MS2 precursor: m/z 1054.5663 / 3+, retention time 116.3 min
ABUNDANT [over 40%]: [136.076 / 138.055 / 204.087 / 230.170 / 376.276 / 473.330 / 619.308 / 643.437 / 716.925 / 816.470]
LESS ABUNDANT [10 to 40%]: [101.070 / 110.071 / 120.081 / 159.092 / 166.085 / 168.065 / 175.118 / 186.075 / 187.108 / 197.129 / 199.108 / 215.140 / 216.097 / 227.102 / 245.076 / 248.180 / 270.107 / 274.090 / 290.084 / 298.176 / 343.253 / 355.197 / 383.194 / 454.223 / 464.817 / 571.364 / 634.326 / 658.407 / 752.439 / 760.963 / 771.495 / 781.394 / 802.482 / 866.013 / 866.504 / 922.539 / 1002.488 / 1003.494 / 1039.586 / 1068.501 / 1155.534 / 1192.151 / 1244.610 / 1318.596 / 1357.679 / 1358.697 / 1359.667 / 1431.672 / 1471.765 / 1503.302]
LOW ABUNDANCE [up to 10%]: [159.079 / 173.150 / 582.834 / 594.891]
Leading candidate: [+229.1629]-LLDK[+229.1629]FIEDAQVLYSSEAFPTNFR (0.99)
Mods: a TMT 6/10/11-plex tag on the N-terminus and a TMT 6/10/11-plex tag on K4
Molecular formula: C141[13C]8H227N31[15N]2O42
Backbone bonds with an ion: 14 of 22
Order not fixed by the main ion series: L2-D3, F5-I6, E7-D8, S15-A17, P19-F22
Peak annotations: 101.070 immonium Q, 120.081 immonium F, 136.076 immonium Y, 175.118 y1, 230.170 intact tag, 343.253 b1, 464.817 b4(2+), 571.364 b3, 594.891 b6(2+), 634.326 y5, 716.925 b8(2+), 752.439 b9(2+), 781.394 y6, 816.470 b10(2+), 866.013 b11(2+), 922.539 b12(2+), 1068.501 y9, 1155.534 y10, 1318.596 y11, 1431.672 y12

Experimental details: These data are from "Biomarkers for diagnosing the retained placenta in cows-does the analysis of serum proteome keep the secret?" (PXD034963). Source organism: Bos taurus. The study asked whether the serum proteome of dairy cows reveals biomarkers of retained placenta. Serum collected 12-24 h after calving from 9 cows with retained placenta and 6 with physiologic puerperium was compared by TMT-labelled LC-MS/MS, with each run holding five samples plus a pooled internal standard. Experimental condition: material: serum; time: 12-24 h after calving; mixed groups: retained placenta and physiologic puerperium samples plus pooled internal standard. The protein sample was treated with trypsin for digestion. Mass spectrometer: Q Exactive.